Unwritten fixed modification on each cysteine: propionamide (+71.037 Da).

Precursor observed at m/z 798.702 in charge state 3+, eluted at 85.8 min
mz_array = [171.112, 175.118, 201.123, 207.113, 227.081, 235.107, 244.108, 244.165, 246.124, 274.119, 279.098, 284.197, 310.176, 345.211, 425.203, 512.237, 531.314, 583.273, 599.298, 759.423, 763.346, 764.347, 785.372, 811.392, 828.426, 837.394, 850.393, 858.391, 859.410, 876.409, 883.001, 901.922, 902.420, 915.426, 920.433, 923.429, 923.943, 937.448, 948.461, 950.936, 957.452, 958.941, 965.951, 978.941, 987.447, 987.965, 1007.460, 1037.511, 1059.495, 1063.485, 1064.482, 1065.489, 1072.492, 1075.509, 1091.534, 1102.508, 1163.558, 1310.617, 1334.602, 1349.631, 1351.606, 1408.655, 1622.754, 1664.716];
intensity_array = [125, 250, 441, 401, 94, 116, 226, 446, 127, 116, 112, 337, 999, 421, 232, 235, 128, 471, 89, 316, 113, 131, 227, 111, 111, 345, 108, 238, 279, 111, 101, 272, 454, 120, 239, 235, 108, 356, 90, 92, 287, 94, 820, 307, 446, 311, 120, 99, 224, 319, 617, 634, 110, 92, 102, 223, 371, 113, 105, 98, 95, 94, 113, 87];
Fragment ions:
mz,ion
207.113,a2
235.107,b2
310.176,y2
425.203,y3
512.237,y4
583.273,y5
850.393,y16-17^2+
923.429,y17^2+
958.941,y18^2+
978.941,y19-17^2+
987.447,y19^2+
Leading candidate: FSWGAEGQRPGFGYGGR(cit)ASDYK
Match confidence: 80%
Other contenders: other, 20%

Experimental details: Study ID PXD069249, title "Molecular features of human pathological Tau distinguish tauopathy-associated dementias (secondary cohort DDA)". The sample was sourced from Homo sapiens. Peptides were produced with trypsin as the protease. Fragment spectra were generated by HCD and measured on Q Exactive HF.